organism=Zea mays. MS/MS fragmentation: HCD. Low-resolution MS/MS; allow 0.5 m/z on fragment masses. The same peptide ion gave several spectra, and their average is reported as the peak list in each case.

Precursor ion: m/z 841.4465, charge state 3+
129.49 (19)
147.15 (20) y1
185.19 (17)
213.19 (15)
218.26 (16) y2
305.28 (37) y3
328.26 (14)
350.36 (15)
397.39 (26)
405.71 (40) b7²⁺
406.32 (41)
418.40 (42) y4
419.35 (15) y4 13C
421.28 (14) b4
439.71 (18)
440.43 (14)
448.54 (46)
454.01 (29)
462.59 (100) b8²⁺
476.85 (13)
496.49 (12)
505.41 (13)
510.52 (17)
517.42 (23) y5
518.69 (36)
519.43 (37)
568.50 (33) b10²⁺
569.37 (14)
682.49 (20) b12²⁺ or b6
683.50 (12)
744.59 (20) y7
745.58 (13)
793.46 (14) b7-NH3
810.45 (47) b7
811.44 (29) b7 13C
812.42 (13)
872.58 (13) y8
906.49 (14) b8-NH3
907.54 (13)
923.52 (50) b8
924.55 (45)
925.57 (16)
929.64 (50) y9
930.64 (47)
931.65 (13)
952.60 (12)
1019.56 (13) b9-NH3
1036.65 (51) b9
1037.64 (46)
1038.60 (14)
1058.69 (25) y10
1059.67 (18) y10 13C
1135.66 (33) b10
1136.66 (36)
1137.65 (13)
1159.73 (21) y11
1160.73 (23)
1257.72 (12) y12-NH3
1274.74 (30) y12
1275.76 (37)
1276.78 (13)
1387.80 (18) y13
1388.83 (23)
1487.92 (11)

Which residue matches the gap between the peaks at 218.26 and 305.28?
The peaks are 87.02 apart, matching serine (S) with residue mass 87.03.

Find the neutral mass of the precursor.
Neutral mass = 3 × (m/z − 1.00728) = 2521.318 Da.

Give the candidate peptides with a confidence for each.
PGHEFNQLLVLDTEGQNLVLSAK
Conf.: very high

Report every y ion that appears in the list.
y1, y2, y3, y4, y5, y7, y8, y9, y10, y11, y12 and y13.